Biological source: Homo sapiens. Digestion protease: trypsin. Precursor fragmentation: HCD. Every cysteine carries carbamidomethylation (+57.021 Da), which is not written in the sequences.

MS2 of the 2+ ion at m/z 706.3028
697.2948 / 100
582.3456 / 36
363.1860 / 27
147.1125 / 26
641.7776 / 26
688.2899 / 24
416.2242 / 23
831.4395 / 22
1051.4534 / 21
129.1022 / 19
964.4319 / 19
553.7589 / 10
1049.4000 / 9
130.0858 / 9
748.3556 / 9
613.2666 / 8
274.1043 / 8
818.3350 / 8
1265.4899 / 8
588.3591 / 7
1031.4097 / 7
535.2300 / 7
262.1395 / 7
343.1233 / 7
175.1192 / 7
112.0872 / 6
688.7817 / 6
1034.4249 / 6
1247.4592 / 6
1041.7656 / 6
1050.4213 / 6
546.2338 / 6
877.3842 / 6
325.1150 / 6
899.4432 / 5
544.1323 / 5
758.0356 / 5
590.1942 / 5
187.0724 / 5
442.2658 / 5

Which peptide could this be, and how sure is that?
1. EGSSSSEGRGDTDK, 0.99

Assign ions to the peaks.
112.0872	imm R-NH3
129.1022	y1-H2O
130.0858	y1-NH3
147.1125	y1
187.0724	b2
262.1395	y2
274.1043	b3
343.1233	b4-H2O
363.1860	y3
535.2300	y5
613.2666	y12^2
641.7776	y13^2
697.2948	prec-H2O^2
748.3556	y7
877.3842	y8
964.4319	y9
1031.4097	b11-H2O
1034.4249	y10-NH3
1049.4000	b11
1051.4534	y10
1247.4592	b13-H2O
1265.4899	b13